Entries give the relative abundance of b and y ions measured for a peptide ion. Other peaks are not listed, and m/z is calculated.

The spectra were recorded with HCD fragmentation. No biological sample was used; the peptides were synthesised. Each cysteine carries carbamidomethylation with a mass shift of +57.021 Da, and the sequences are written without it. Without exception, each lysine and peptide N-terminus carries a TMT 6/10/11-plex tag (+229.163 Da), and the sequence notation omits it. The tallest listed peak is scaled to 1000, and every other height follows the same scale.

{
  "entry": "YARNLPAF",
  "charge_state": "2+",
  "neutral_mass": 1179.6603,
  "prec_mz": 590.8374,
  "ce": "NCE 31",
  "mz": [717.40, 334.18, 508.30, 472.78, 367.71, 424.25, 788.44, 847.50, 393.23, 464.27, 359.21, 166.09, 734.41, 237.12, 620.37, 447.26, 1015.59],
  "intensity": [1000, 560, 490, 340, 330, 290, 200, 160, 130, 130, 120, 90, 70, 60, 60, 50, 50],
  "annotation": ["y6", "y3", "b7++", "b6++", "b4++", "b5++", "y7", "b5", "b1", "b2", "y6++", "y1", "b4", "y2", "b3", "y4", "b7"]
}

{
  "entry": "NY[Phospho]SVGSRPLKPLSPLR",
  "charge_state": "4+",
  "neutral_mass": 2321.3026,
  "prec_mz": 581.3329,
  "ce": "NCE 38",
  "mz": [625.41, 175.12, 716.74, 537.25, 517.33, 646.69, 682.42, 547.64, 674.27, 498.32, 773.34, 617.68, 830.36, 520.34, 587.24, 472.29, 344.21, 385.26, 469.31, 660.37, 775.49, 679.04, 550.35, 642.32, 341.72],
  "intensity": [1000, 890, 590, 430, 370, 350, 310, 260, 240, 170, 160, 150, 130, 110, 110, 90, 80, 80, 80, 80, 60, 50, 40, 40, 30],
  "annotation": ["y9++", "y1", "b15+++", "b7++", "y12+++", "b13+++", "y6", "b10+++", "b3", "y11+++", "b4", "b12+++", "b5", "y7++", "b2", "y4", "b1", "y3", "y10+++", "y15+++", "y12++", "b14+++", "y13+++", "b9++", "y6++"]
}

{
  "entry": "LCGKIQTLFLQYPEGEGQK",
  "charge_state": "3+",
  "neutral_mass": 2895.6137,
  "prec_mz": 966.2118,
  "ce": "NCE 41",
  "mz": [630.38, 686.92, 579.86, 760.46, 973.52, 561.36, 747.42, 376.28, 817.00, 343.25, 515.83, 459.29, 876.46, 917.56, 504.33, 1136.58, 881.03, 1030.65, 503.28, 690.40, 1158.71, 560.31, 1372.84, 487.26, 1519.91, 1264.64],
  "intensity": [1000, 850, 620, 620, 520, 480, 420, 410, 190, 180, 170, 150, 140, 130, 110, 110, 100, 100, 80, 80, 60, 40, 40, 20, 20, 10],
  "annotation": ["b7++", "b8++", "b6++", "b9++", "y7", "y3", "y5", "y1", "b10++", "b1", "b5++", "b4++", "y6", "b4", "y2", "y8", "b11++", "b5", "b2", "y4", "b6", "b3", "b8", "y7++", "b9", "y9"]
}